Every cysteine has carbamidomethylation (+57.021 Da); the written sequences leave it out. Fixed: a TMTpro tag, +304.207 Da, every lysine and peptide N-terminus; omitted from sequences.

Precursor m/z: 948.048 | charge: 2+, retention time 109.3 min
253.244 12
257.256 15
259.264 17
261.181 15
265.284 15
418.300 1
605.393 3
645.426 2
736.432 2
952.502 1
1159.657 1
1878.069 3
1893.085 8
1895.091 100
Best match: LVQGQLTDMPGK
Chance of being right: 90%
Mods: only the fixed ones; Chemical formula: C71[13C]14H145N17[15N]4O24S; Matched intensity: 56%; Bond coverage: 5 of 11; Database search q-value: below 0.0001; Measured neutral mass: 1894.081 Da
Labelled peaks: b1 418.300 | y3 605.393 | b3 645.426 | y4 736.432 | y6 952.502 | b8 1159.657 | prec 1895.091

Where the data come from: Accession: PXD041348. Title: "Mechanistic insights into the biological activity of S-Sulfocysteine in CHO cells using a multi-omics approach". The origin of the sample is Cricetulus griseus. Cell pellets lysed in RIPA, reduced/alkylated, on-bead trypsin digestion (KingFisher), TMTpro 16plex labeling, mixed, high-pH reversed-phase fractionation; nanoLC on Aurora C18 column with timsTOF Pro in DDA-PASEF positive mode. Sample conditions: run type: fraction series; strain: CHO-K1 GS; material: cells; extract: tryptic peptides, high pH reversed-phase fraction; fraction: fraction 3. The peptides come from proteins digested with trypsin. The mass spectrometer was timsTOF Pro.